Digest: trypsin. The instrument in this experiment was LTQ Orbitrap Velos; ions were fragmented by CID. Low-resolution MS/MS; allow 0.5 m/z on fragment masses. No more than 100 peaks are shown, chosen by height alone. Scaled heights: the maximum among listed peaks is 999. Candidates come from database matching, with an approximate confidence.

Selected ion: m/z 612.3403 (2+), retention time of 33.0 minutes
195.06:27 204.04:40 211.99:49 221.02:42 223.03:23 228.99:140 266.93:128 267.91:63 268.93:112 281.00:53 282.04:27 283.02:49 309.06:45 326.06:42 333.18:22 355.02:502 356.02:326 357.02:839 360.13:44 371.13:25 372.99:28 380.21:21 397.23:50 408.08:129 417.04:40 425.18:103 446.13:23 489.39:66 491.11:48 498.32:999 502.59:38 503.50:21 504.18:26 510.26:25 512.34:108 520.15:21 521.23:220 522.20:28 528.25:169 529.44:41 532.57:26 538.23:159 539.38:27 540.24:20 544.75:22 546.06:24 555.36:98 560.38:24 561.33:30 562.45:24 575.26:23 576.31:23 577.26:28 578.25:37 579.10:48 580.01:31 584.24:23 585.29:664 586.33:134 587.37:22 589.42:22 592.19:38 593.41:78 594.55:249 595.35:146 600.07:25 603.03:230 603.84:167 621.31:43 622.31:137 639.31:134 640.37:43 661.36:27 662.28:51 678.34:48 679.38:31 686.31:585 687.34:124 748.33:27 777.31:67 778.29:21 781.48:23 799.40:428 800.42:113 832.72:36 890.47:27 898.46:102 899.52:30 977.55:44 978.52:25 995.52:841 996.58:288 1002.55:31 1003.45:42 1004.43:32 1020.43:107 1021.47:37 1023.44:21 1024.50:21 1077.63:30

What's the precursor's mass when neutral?
The expression (m/z − 1.00728) × 2 evaluates to 1222.666 Da.

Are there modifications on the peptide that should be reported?
Nope.

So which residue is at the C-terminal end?
Lysine (K).

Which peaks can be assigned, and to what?
- y2 +GK, 204.04
- y4 +GV, 360.13
- y6 +PA, 528.25
- y7 +G, 585.29
- y8 +T, 686.31
- y9 +L, 799.40
- y10 +V, 898.46
- y11 +P, 995.52
- y11^2, 498.32
- y12^2 +N, 555.36
- b2 +NN, 228.99
- b3 +P, 326.06
- b4 +V, 425.18
- b5 +L, 538.23
- b6 +T, 639.31
- b11, 1020.43
- b12 +G, 1077.63
- y9-H2O, 781.48
- y11-H2O, 977.55
- b2-NH3, 211.99
- b3-NH3, 309.06
- b4-NH3, 408.08
- b5-H2O, 520.15
- b5-NH3, 521.23
- b6-H2O, 621.31
- b6-NH3, 622.31
- b7-H2O, 678.34
- b11-H2O, 1002.55
- b11-NH3, 1003.45
- a4, 397.23
- b5-NH3 iso1, 522.20
- y6 iso1, 529.44
- b5 iso1, 539.38
- y7 iso1, 586.33
- b6 iso1, 640.37
- y8 iso1, 687.34
- y9 iso1, 800.42
- y10 iso1, 899.52
- y11 iso1, 996.58
- b11-NH3 iso1, 1004.43
- b11 iso1, 1021.47

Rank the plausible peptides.
1. NNPVLTGPAGVGK [very strong, 99%]

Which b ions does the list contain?
b2, b3, b4, b5, b6, b11 and b12.

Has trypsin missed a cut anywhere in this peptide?
No site was missed.

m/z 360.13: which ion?
m/z 360.13 is due to y4, that is, the last 4 residues (GVGK), charge 1+.

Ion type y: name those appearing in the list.
y2, y4, y6, y7, y8, y9, y10, y11 and y12.